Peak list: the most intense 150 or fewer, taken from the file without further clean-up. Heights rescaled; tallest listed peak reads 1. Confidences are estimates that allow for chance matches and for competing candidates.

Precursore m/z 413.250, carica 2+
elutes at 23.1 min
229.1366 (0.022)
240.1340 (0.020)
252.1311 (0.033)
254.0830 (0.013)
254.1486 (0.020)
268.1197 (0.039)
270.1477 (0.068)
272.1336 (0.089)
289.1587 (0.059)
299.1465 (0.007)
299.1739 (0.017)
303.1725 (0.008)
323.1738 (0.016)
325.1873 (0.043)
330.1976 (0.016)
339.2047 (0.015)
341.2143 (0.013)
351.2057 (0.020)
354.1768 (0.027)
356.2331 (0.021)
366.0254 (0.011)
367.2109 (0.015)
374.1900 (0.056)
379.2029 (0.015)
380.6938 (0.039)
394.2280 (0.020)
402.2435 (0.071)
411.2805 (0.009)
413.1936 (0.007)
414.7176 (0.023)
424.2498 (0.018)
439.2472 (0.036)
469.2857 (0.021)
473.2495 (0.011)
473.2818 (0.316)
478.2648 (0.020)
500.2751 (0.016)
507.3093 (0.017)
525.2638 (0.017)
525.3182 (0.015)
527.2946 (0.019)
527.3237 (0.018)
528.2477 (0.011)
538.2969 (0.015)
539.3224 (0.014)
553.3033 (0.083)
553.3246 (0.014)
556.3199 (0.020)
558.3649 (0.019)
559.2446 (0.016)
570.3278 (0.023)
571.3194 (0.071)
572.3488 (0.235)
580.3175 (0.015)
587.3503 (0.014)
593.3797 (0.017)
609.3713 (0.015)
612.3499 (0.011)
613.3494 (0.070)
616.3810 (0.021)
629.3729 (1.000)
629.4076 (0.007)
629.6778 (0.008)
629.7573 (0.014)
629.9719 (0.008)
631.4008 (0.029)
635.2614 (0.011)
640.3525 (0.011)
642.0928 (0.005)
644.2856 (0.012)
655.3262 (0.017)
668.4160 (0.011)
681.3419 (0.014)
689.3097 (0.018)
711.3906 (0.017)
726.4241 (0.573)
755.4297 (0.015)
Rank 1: VPGVAINR [confident]
Modifications: none
Molecular formula: C36H64N12O10
Calculated monoisotopic mass: 824.4868 Da
Backbone bonds with an ion: 6 of 7
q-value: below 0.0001
Protein match: TonB-dependent receptor (CCNA_02895, A0A0H3CBQ7)
Protein positions: 99-106
Taxon: Caulobacter vibrioides
Neutral mass: 824.485 Da
Residues the ladder does not order: N7-R8
Assigned peaks:
y(2) 289.1587
y(3) 402.2435
y(4) 473.2818
y(5) 572.3488
y(6) 629.3729
y(7) 726.4241
b(3) 254.1486
b(5) 424.2498
y(2)-NH3 272.1336
y(6)-NH3 612.3499
int. PGVA 325.1873
int. GVAI 341.2143

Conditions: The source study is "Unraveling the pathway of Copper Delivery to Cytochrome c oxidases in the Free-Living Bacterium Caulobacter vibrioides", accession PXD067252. The specimen is from Caulobacter vibrioides NA1000. Sample conditions: strain: NA1000; material: whole cells. Enzyme: trypsin. Instrument = timsTOF Pro.